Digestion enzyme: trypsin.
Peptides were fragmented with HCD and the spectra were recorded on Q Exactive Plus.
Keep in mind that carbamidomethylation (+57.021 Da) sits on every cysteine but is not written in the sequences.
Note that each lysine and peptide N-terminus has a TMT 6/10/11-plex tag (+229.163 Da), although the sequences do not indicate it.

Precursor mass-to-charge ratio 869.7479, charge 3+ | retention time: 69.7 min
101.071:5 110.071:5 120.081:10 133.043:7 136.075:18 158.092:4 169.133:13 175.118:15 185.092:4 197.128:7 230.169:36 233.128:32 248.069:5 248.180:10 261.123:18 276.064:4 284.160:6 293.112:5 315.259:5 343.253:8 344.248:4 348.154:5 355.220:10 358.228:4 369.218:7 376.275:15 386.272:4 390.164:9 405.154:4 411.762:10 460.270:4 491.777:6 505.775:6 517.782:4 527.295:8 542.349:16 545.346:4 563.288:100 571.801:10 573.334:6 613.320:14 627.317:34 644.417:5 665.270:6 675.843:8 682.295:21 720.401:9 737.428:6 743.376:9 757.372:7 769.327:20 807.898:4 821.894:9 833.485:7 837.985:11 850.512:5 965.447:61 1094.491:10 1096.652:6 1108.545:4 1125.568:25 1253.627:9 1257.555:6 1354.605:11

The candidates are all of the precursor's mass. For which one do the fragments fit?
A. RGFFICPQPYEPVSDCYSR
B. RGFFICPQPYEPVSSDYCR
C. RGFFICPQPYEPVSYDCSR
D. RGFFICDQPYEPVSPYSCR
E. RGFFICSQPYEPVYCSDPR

The answer is D, RGFFICDQPYEPVSPYSCR.

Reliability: firm
Peaks accounted for:
m/z 101.071: imm Q
m/z 120.081: imm F
m/z 133.043: imm C(cam)
m/z 136.075: imm Y
m/z 158.092: y1-NH3
m/z 169.133: int PV-CO
m/z 175.118: y1
m/z 185.092: int SP
m/z 197.128: int PV
m/z 230.169: whole tag
m/z 233.128: int PY-CO
m/z 248.069: int SC
m/z 261.123: int PY
m/z 276.064: int CD
m/z 284.160: int PVS
m/z 293.112: int YE
m/z 348.154: int SPY
m/z 369.218: b4^2+
m/z 386.272: b1
m/z 390.164: int PYE
m/z 405.154: y3-NH3
m/z 505.775: b6^2+
m/z 563.288: b7^2+
m/z 573.334: b3-NH3
m/z 627.317: b8^2+
m/z 665.270: y5-NH3
m/z 675.843: b9^2+
m/z 682.295: y5
m/z 720.401: b4-NH3
m/z 737.428: b4
m/z 757.372: b10^2+
m/z 769.327: y6
m/z 821.894: b11^2+
m/z 833.485: b5-NH3
m/z 850.512: b5
m/z 965.447: y8
m/z 1094.491: y9
m/z 1108.545: b7-NH3
m/z 1125.568: b7
m/z 1253.627: b8
m/z 1257.555: y10
m/z 1354.605: y11